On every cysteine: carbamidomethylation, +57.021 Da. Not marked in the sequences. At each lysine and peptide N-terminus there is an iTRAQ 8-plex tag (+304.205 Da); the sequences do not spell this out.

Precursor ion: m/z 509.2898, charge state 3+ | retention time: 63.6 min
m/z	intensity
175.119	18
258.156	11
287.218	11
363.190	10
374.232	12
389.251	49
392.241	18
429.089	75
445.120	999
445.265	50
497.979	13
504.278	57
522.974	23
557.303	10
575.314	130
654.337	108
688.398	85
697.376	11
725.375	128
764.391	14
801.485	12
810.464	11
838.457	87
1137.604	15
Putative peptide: SFDALLADLTR - 0.99
Modifications: only the fixed ones
Elemental formula: C61[13C]7H112N17[15N]O21
Calculated monoisotopic mass: 1524.8455 Da
Mass error: +1.4 ppm
Bond coverage: 8 of 10
From protein: Neuronal migration protein doublecortin (Dcx, Q9ESI7)
Residues: 79-89
Precursor neutral mass: 1524.848 Da
Order not fixed by the main ion series: F2-D3, L9-T10
Fragment assignments:
mz,ion
175.119,y1
258.156,y2-H2O
389.251,y3
392.241,b1
504.278,y4
557.303,y5-H2O
575.314,y5
654.337,b3
688.398,y6
697.376,a4
725.375,b4
801.485,y7
810.464,a5
838.457,b5
1137.604,b8

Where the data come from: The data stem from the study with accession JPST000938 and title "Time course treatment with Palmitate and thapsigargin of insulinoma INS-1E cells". The sample derives from Rattus rattus. Proteins were subjected to digestion with trypsin. Spectra from LTQ Orbitrap Velos, fragmentation method HCD.